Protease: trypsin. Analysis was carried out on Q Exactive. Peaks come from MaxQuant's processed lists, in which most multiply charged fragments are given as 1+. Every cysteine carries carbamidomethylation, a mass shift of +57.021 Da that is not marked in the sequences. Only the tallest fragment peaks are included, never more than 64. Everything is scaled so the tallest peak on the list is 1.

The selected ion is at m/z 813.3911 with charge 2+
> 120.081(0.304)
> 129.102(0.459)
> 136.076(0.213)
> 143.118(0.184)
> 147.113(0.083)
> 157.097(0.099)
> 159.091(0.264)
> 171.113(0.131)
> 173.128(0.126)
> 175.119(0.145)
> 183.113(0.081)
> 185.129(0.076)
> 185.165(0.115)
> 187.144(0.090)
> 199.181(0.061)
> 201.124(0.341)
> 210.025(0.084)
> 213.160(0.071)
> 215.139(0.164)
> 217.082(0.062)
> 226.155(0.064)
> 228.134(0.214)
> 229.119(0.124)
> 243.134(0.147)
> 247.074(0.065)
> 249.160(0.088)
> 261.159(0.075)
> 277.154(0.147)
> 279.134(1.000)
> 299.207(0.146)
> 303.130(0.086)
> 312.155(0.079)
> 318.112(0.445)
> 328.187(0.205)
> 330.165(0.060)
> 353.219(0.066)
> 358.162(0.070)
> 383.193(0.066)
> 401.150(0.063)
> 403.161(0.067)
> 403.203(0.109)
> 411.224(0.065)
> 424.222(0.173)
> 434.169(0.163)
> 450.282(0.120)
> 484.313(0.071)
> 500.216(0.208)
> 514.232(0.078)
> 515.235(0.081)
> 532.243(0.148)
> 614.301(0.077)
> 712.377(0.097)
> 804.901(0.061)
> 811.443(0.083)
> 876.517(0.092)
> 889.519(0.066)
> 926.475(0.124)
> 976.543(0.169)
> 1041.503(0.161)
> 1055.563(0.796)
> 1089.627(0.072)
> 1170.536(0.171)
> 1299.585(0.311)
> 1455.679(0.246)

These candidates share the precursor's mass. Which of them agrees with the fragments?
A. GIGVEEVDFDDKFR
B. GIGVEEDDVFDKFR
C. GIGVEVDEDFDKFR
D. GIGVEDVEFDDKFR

Best fit: B
Totals of matched b and y ions: 8 for A, 11 for B, 8 for C and 7 for D.

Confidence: very high, 99%
Ions assigned: 120.081 = imm(F), 143.118 = a2, 171.113 = b2, 175.119 = y1, 228.134 = b3, 358.162 = internal VEE, 450.282 = y3, 712.377 = y5, 811.443 = y6, 926.475 = y7, 1041.503 = y8, 1170.536 = y9, 1299.585 = y10, 1455.679 = y12